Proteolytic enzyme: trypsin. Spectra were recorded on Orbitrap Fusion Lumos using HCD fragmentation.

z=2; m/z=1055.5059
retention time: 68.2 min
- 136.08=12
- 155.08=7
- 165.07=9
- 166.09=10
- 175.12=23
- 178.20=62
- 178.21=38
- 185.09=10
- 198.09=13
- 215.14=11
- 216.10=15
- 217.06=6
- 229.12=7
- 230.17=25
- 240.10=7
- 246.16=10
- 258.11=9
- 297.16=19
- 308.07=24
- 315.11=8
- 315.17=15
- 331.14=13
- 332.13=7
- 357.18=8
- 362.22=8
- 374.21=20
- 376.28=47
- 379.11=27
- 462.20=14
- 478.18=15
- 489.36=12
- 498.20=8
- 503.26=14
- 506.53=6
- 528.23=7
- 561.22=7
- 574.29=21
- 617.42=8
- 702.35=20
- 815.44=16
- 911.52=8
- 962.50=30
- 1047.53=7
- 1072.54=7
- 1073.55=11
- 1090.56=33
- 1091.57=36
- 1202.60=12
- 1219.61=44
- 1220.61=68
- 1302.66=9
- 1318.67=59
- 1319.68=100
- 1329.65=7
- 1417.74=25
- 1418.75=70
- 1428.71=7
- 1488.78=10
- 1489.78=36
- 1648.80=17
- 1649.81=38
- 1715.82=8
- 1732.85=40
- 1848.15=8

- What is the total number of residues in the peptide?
  Residues: 18.

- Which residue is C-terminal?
  That is arginine (R).

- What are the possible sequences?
  NTVM[+15.9949]C[+57.0215]AVVEQFLQAEQAR
How sure: 0.99

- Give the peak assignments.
  175.12	y1
198.09	b2-18
216.10	b2
246.16	y2
297.16	b3-18
315.17	b3
331.14	C[+57.0215]AV internal
357.18	VEQ internal
374.21	y3
379.11	M[+15.9949]C[+57.0215]A internal
462.20	b4
478.18	VM[+15.9949]C[+57.0215]A internal
503.26	y4
574.29	y5
702.35	y6
815.44	y7
962.50	y8
1090.56	y9
1091.57	y9 isotope
1219.61	y10
1318.67	y11
1417.74	y12
1488.78	y13
1648.80	y14

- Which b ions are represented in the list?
  b2, b3 and b4.

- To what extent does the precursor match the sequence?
  Theoretical m/z = 1055.5064, thus error = -0.5 ppm.

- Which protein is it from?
  E3 ubiquitin/ISG15 ligase TRIM25 (Trim25, Q61510), residues 66 to 83.